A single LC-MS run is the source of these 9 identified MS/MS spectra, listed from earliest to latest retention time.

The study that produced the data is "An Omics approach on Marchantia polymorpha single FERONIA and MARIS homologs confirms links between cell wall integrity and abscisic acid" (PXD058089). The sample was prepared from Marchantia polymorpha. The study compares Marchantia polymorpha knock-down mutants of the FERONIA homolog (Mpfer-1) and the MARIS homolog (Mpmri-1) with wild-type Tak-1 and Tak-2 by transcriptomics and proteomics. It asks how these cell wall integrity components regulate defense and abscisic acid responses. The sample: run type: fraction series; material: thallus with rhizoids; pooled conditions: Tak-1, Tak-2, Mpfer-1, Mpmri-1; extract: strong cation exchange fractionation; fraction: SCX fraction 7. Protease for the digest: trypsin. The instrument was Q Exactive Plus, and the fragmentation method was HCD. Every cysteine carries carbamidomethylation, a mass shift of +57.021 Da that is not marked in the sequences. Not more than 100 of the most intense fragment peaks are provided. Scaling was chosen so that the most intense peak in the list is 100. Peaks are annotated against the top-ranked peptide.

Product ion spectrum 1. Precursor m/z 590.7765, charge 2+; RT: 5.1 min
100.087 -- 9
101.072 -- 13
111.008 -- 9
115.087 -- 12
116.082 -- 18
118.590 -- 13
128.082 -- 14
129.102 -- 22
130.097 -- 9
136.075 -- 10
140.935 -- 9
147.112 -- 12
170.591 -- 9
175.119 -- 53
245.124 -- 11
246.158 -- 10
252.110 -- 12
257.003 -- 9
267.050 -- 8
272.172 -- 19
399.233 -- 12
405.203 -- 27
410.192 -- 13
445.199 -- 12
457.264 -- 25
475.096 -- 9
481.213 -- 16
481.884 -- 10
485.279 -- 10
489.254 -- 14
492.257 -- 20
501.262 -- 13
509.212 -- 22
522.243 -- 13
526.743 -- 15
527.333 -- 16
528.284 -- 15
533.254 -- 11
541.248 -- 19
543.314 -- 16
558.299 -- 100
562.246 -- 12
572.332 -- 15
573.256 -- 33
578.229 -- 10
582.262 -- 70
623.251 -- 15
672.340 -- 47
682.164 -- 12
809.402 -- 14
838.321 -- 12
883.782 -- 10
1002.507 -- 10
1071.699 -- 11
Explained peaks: y1 +R 175.119; y2 +A 246.158; y5 +PSQ 558.299; y6 +N 672.340; y7 +H 809.402; y7++ 405.203; y9++ +EN 526.743; b5 509.212; b6 +N 623.251; a2 101.072; a5 481.213; precursor-NH3++ 582.262; int(NH) 252.110
Best candidate: GAENHNPSQAR
Posterior probability: 99%

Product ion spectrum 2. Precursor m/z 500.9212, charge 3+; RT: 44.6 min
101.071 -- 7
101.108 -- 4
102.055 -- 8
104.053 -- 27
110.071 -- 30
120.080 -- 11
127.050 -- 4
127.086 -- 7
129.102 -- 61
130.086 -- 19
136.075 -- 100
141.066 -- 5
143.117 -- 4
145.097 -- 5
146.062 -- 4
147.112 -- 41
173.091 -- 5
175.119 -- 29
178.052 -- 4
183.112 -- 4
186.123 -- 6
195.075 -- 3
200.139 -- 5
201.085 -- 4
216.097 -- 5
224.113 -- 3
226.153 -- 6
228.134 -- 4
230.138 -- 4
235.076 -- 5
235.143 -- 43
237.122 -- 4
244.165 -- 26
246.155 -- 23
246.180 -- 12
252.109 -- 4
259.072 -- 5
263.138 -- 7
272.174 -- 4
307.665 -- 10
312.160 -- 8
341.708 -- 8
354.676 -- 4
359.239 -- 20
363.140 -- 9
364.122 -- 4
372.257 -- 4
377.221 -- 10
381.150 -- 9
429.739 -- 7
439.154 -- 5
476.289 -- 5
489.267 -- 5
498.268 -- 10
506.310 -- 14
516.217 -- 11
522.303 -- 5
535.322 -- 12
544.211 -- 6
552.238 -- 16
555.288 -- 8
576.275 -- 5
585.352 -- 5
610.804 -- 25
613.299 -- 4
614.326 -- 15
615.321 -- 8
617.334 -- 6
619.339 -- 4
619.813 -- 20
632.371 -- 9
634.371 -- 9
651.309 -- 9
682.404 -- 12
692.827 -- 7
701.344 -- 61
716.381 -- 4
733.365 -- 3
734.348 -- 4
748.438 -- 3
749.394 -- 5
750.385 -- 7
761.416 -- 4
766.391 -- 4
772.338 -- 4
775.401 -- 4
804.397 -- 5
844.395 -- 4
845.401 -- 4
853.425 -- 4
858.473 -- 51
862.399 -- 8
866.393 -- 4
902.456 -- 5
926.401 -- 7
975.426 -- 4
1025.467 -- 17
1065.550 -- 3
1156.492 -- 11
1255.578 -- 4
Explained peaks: y1 +K 147.112; y2 +V 246.180; y3 +M 377.221; y4 +V 476.289; y6 +GV 632.371; y7 +E 761.416; y8 +P 858.473; y8++ 429.739; y9++ +H 498.268; y10++ +N 555.288; y11++ +E 619.813; y12++ +Y 701.344; b2 +VY 263.138; b8 926.401; b9 +V 1025.467; b11 +VM 1255.578; y1-H2O 129.102; y1-NH3 130.086; y4-NH3++ 230.138; y9-H2O++ 489.267; y11-H2O++ 610.804; y12-NH3++ 692.827; a2 235.143; int(NH-CO) 224.113; int(NH) 252.109; int(ENH-H2O) 363.140; int(ENH) 381.150; int(YENH) 544.211; int(PEGVVM) 613.299; Imm-K 101.108; Imm-E 102.055; Imm-M 104.053; Imm-H 110.071; Imm-Y 136.075
Best candidate: VYENHPEGVVMVK
Posterior probability: 99%

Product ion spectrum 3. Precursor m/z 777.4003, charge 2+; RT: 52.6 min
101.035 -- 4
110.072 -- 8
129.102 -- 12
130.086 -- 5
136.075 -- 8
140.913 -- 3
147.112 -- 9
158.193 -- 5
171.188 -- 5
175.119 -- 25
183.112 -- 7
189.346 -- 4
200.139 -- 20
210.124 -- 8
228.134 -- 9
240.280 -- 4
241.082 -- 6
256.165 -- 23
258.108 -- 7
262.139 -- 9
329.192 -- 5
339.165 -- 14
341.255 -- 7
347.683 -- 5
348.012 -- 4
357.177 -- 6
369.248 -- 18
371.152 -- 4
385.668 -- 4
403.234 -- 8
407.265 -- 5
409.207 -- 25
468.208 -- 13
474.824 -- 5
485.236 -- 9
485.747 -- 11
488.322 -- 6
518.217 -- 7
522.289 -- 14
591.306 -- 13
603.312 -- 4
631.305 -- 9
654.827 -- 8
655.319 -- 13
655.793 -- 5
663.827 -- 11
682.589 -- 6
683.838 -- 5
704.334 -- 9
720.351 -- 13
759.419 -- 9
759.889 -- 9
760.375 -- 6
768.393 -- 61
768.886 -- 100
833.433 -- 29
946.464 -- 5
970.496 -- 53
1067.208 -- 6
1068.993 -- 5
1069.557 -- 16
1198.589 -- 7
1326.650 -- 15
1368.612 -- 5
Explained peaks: y1 +R 175.119; y3 +LD 403.234; y5 +TS 591.306; y6 +E 720.351; y7 +L 833.433; y8 +H 970.496; y8++ 485.747; y9 +V 1069.557; y10 +E 1198.589; y11 +Q 1326.650; y11++ 663.827; b2 +QV 228.134; b4 +QE 485.236; y11-H2O++ 654.827; y11-NH3++ 655.319; b2-H2O 210.124; b3-NH3 339.165; b4-NH3 468.208; b6-NH3 704.334; b7-NH3++ 409.207; b8-NH3 946.464; a2 200.139; precursor-H2O++ 768.393; precursor-NH3++ 768.886; int(QE) 258.108; int(VQE) 357.177; Imm-H 110.072
Best candidate: QVQEVHLETSLDR
Posterior probability: 99%

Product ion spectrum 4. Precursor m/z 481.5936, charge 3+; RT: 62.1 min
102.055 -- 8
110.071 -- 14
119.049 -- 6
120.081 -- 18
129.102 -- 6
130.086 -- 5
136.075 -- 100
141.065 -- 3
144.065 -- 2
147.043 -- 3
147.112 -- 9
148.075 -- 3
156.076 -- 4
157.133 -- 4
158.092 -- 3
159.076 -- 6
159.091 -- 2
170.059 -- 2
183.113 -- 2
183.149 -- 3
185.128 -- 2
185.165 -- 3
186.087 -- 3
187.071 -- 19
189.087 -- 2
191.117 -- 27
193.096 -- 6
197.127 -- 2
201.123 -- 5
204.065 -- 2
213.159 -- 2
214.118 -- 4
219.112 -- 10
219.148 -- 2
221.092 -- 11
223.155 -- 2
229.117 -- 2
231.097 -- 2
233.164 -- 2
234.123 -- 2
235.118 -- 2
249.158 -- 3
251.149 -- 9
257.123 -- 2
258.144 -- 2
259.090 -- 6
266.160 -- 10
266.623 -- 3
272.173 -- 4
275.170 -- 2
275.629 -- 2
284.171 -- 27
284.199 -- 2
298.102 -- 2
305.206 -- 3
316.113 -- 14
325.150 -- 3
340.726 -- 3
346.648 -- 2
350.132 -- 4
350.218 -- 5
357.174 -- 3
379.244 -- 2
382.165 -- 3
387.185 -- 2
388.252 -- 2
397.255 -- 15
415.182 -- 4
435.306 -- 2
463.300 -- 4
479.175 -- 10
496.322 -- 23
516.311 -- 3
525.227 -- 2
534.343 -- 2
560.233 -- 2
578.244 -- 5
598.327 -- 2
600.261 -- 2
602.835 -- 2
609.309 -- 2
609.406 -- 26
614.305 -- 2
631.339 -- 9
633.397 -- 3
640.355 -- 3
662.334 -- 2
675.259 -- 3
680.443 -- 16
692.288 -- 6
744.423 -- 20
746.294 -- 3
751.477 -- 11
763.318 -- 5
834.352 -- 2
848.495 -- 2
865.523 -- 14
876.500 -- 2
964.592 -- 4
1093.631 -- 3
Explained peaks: y1 +K 147.112; y2 +H 284.171; y3 +L 397.255; y4 +V 496.322; y5 +I 609.406; y5++ 305.206; y6 +A 680.443; y6++ 340.726; y7 +A 751.477; y8 +N 865.523; y9 +V 964.592; y10 +E 1093.631; y12++ +GE 640.355; b2 +YG 221.092; b3 +E 350.132; b4 +E 479.175; b5 +V 578.244; b6 +N 692.288; b7 +A 763.318; b8 +A 834.352; y1-H2O 129.102; y1-NH3 130.086; y2-H2O 266.160; y3-H2O 379.244; y8-NH3 848.495; y11-H2O++ 602.835; b5-H2O 560.233; b6-NH3 675.259; b7-NH3 746.294; a2 193.096; int(AI-CO) 157.133; int(NA-CO) 158.092; int(GE-CO) 159.076; int(AI) 185.128; int(IV-CO) 185.165; int(NA) 186.087; int(GE) 187.071; int(EV-CO) 201.123; int(IV) 213.159; int(VN) 214.118; int(LH-CO) 223.155; int(EV) 229.117; int(EE-CO) 231.097; int(LH) 251.149; int(NAA) 257.123; int(EE) 259.090; int(GEE-H2O) 298.102; int(GEE) 316.113; int(VLH) 350.218; int(GEEV) 415.182; int(IVLH) 463.300; Imm-E 102.055; Imm-H 110.071; Imm-Y 136.075
Best candidate: YGEEVNAAIVLHK
Posterior probability: 99%
Further peaks fit a co-eluting peptide: AFLDQLQK, charge 2, m/z 481.77; its peaks: b2 219.112; y2 275.170; y3 388.252; y4 516.311; y5 631.339; y6 744.423

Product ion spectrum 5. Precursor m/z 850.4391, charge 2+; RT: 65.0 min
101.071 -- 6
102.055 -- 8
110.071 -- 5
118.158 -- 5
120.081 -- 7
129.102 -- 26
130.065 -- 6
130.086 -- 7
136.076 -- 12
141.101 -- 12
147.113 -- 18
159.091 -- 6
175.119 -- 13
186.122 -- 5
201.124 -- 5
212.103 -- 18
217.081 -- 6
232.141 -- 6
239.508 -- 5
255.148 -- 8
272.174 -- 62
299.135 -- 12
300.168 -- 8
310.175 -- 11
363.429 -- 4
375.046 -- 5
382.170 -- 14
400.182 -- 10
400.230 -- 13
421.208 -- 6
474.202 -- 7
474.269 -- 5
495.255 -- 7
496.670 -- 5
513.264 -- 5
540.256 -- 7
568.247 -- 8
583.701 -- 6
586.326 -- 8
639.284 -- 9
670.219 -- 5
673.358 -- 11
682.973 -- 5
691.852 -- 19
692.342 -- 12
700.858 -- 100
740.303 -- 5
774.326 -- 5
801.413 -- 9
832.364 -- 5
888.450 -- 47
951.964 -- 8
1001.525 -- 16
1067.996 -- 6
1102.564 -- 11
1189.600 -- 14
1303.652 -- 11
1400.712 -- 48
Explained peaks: y1 +R 175.119; y2 +P 272.174; y3 +Q 400.230; y5 +SV 586.326; y6 +S 673.358; y7 +Q 801.413; y8 +S 888.450; y9 +I 1001.525; y10 +T 1102.564; y11 +S 1189.600; y12 +N 1303.652; y13 +P 1400.712; y13++ 700.858; b2 +WI 300.168; y2-NH3 255.148; y13-H2O++ 691.852; y13-NH3++ 692.342; int(IS) 201.124; int(PN) 212.103; int(PNS) 299.135; int(PNST) 400.182; int(PNSTI) 513.264; Imm-Q 101.071; Imm-W 159.091
Best candidate: WIPNSTISQSSVQPR
Posterior probability: 99%

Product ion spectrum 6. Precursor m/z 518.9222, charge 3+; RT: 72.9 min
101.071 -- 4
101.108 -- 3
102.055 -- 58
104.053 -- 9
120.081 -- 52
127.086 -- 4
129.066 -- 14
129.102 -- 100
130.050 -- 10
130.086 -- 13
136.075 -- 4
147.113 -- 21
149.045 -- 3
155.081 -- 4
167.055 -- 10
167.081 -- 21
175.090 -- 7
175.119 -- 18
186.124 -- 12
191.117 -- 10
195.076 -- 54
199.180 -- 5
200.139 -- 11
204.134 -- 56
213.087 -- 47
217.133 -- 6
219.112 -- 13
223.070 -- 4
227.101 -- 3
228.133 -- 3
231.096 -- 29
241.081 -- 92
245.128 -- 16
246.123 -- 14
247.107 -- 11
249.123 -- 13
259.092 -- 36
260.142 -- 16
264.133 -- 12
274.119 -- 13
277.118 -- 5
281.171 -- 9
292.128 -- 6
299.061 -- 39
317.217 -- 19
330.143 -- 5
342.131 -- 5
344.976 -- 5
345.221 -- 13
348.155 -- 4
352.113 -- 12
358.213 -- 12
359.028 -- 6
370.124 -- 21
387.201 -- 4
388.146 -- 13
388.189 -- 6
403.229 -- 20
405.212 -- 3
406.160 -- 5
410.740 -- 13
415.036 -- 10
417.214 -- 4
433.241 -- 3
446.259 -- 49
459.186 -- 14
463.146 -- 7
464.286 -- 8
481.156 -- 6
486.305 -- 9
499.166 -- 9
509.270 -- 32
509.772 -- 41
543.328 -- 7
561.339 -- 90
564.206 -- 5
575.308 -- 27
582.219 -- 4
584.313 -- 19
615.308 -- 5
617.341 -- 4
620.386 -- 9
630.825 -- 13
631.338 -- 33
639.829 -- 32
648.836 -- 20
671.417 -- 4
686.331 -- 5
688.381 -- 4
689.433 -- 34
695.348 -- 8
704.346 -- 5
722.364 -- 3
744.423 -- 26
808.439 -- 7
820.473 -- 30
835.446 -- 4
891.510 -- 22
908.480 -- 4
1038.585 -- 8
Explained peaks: y1 +K 147.113; y2 +G 204.134; y3 +I 317.217; y4 +F 464.286; y5 +P 561.339; y5++ 281.171; y6 +K 689.433; y6++ 345.221; y7 +M 820.473; y7++ 410.740; y8 +A 891.510; y8++ 446.259; y9 +F 1038.585; y10++ +E 584.313; y11++ +E 648.836; b2 +EE 259.092; y1-H2O 129.102; y1-NH3 130.086; y2-H2O 186.124; y10-H2O++ 575.308; y11-H2O++ 639.829; y12-H2O++ 704.346; b2-H2O 241.081; b3-H2O 370.124; b4-H2O 499.166; a1 102.055; a2 231.096; int(FA-CO) 191.117; int(PF-CO) 217.133; int(FA) 219.112; int(PF) 245.128; int(EF-CO) 249.123; int(MK) 260.142; int(EF) 277.118; int(EFA-H2O) 330.143; int(EFA) 348.155; int(PFI) 358.213; int(EEF) 406.160; int(KPFI) 486.305; Imm-K 101.108; Imm-M 104.053; Imm-F 120.081
Best candidate: EEEEFAMKPFIGK
Posterior probability: 99%

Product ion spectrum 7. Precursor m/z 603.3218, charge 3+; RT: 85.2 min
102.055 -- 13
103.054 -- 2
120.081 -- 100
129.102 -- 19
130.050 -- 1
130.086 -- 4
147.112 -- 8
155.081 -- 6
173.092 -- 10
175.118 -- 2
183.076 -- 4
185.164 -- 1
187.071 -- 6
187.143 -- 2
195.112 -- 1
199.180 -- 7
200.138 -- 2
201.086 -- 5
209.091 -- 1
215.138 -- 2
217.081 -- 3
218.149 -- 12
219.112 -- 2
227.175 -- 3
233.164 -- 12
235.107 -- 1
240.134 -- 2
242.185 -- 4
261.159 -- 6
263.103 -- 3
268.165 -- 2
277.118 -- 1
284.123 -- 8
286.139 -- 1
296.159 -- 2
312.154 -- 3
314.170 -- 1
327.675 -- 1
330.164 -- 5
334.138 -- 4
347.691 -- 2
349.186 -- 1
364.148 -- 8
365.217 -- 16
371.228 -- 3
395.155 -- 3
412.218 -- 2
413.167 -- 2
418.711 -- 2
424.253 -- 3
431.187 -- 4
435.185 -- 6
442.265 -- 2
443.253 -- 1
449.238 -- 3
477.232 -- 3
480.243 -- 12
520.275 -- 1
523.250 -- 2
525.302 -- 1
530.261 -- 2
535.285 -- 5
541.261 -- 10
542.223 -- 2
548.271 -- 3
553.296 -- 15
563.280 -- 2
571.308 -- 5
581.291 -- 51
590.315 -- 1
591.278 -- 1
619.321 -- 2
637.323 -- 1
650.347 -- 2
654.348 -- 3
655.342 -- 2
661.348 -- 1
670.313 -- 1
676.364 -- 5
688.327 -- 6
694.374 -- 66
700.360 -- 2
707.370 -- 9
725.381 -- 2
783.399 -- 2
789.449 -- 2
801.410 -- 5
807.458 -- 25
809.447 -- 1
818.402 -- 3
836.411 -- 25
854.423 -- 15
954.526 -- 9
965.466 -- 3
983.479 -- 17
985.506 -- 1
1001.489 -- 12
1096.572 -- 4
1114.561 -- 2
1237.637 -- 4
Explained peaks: y1 +K 147.112; y2 +A 218.149; y3 +F 365.217; y4 +D 480.243; y5 +T 581.291; y6 +L 694.374; y6++ 347.691; y7 +L 807.458; y8 +F 954.526; y11 +PGE 1237.637; y11++ 619.321; b2 +EA 201.086; b3 +L 314.170; b4 +K 442.265; b5 +E 571.308; b7 +PG 725.381; b8 +E 854.423; b9 +F 1001.489; y1-H2O 129.102; y1-NH3 130.086; y2-H2O 200.138; y5-H2O 563.280; y6-H2O 676.364; y7-H2O 789.449; b2-H2O 183.076; b3-H2O 296.159; b4-H2O 424.253; b5-H2O 553.296; b6-H2O 650.347; b7-H2O 707.370; b8-H2O 836.411; b8-H2O++ 418.711; b9-H2O 983.479; b10-H2O 1096.572; a1 102.055; a2 173.092; int(PG) 155.081; int(GE) 187.071; int(LT-CO) 187.143; int(LL-CO) 199.180; int(LT) 215.138; int(TD) 217.081; int(FA) 219.112; int(LL) 227.175; int(FL-CO) 233.164; int(DF-CO) 235.107; int(LK) 242.185; int(FL) 261.159; int(DF) 263.103; int(EF) 277.118; int(EPG) 284.123; int(LTD-H2O) 312.154; int(LTD) 330.164; int(GEF) 334.138; int(TDF) 364.148; int(LKE) 371.228; int(KEPG) 412.218; int(EPGE) 413.167; int(PGEF) 431.187; int(TDFA) 435.185; int(LTDF) 477.232; Imm-F 120.081
Best candidate: EALKEPGEFLLTDFAK
Posterior probability: 99%

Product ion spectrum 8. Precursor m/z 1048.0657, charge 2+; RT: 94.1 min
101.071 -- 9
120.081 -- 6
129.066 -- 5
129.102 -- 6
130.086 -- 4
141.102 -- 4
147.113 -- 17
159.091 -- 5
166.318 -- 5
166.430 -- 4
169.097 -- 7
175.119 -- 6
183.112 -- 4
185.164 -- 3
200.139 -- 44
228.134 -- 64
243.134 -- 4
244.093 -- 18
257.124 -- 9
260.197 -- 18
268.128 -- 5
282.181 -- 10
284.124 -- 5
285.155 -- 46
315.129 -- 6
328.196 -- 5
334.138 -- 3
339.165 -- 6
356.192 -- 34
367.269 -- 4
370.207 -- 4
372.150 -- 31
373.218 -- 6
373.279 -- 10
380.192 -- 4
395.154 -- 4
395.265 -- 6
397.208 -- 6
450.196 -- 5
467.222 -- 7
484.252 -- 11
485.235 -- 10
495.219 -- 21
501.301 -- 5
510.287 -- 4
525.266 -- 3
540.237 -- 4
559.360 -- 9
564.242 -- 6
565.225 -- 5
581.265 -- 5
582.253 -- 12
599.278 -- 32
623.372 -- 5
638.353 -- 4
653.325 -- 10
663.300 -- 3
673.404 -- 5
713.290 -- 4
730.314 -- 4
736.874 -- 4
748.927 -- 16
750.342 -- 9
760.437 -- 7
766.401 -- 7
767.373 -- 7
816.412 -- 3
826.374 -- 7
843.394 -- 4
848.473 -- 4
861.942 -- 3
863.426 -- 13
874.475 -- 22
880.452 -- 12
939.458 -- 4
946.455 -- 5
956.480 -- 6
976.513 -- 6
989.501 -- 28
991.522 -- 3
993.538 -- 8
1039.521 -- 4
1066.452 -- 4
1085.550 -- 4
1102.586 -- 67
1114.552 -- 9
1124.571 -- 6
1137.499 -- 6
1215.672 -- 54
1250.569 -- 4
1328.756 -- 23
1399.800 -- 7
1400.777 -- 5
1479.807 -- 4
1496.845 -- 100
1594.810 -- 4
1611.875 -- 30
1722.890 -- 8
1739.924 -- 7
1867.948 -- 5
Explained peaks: y1 +K 147.113; y2 +L 260.197; y3 +I 373.279; y4 +W 559.360; y5 +N 673.404; y6 +S 760.437; y7 +N 874.475; y8 +D 989.501; y9 +L 1102.586; y10 +I 1215.672; y11 +L 1328.756; y12 +A 1399.800; y13 +P 1496.845; y13++ 748.927; y14 +D 1611.875; y15 +Q 1739.924; b2 +NL 228.134; b3 +G 285.155; b4 +A 356.192; b5 +Q 484.252; b6 +D 599.278; b8 +PA 767.373; b9 +L 880.452; b10 +I 993.538; y1-H2O 129.102; y1-NH3 130.086; y13-NH3 1479.807; y15-NH3 1722.890; b3-NH3 268.128; b4-NH3 339.165; b5-NH3 467.222; b6-H2O 581.265; b6-NH3 582.253; b8-NH3 750.342; b9-NH3 863.426; b10-NH3 976.513; a2 200.139; a4 328.196; int(GA) 129.066; int(PA-CO) 141.102; int(PA) 169.097; int(QD) 244.093; int(GAQ) 257.124; int(PAL) 282.181; int(DPA) 284.124; int(AQD) 315.129; int(LGAQ) 370.207; int(GAQD) 372.150; int(PALI) 395.265; int(DPAL) 397.208; int(PALILD) 623.372; Imm-Q 101.071; Imm-W 159.091
Best candidate: NLGAQDPALILDNSNWILK
Posterior probability: 99%

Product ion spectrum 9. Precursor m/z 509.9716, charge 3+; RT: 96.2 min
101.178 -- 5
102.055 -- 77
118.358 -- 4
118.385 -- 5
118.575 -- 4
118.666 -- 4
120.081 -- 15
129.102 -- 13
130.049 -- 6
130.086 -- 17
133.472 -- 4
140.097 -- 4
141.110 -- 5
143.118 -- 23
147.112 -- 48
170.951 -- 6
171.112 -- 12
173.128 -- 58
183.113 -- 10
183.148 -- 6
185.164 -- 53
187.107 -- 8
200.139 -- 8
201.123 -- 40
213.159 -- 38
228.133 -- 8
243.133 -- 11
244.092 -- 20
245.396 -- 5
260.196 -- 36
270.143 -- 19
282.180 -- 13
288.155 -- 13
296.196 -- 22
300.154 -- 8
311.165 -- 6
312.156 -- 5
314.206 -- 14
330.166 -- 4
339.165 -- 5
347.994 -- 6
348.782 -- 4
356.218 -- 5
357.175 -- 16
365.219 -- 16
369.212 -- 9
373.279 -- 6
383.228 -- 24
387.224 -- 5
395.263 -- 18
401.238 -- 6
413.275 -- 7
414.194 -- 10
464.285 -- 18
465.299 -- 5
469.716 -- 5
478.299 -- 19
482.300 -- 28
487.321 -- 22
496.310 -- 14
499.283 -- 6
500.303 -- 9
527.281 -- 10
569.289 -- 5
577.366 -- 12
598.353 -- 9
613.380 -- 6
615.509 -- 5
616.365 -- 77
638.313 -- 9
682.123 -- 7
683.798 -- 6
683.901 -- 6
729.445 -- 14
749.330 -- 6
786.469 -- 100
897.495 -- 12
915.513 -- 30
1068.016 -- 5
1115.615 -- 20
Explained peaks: y1 +K 147.112; y2 +L 260.196; y3 +I 373.279; y4 +N 487.321; y5 +E 616.365; y6 +L 729.445; y7 +G 786.469; y8 +E 915.513; y10 +SL 1115.615; b2 +IV 213.159; b3 +T 314.206; b4 +V 413.275; b5 +S 500.303; y1-H2O 129.102; y1-NH3 130.086; y5-H2O 598.353; y6-H2O++ 356.218; y8-H2O 897.495; b3-H2O 296.196; b4-H2O 395.263; b5-H2O 482.300; a2 185.164; int(GL-CO) 143.118; int(GL) 171.112; int(VT-CO) 173.128; int(VT-H2O) 183.113; int(VS) 187.107; int(NI-CO) 200.139; int(VT) 201.123; int(NI) 228.133; int(LE) 243.133; int(EN) 244.092; int(TVS-H2O) 270.143; int(TVS) 288.155; int(LEG) 300.154; int(SLE-H2O) 312.156; int(SLE) 330.166; int(LEN-H2O) 339.165; int(LEN) 357.175; int(VTVS) 387.224; int(TVSL) 401.238; int(GLEN) 414.194; Imm-E 102.055
Best candidate: IVTVSLEGLENILK
Posterior probability: 99%